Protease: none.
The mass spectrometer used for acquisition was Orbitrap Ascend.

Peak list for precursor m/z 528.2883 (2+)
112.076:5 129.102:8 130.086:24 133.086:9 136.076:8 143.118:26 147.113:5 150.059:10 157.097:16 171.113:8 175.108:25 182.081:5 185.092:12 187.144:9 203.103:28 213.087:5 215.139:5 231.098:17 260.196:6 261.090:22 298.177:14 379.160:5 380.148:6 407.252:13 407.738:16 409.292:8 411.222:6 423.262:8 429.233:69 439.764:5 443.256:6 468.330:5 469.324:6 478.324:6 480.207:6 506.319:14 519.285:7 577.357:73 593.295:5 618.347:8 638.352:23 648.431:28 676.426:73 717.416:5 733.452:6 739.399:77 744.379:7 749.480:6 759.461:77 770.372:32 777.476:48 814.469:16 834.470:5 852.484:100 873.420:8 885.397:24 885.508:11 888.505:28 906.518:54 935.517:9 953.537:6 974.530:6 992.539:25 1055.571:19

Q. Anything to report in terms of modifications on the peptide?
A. None.

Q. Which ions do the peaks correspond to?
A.
* 150.06 = y1+ +M
* 380.15 = y3+ +TE
* 407.25 = b3+ +RIH
* 506.32 = b4+ +V
* 577.36 = b5+ +A
* 676.43 = b6+ +V
* 777.48 = b7+ +T
* 906.52 = b8+ +E
* 261.09 = y2-H2O+
* 759.46 = b7-H2O+
* 888.51 = b8-H2O+
* 478.32 = a4+
* 648.43 = a6+
* 749.48 = a7+
* 519.29 = prec-H2O++
* 1055.57 = prec+

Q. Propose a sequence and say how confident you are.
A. RIHVAVTEM - firm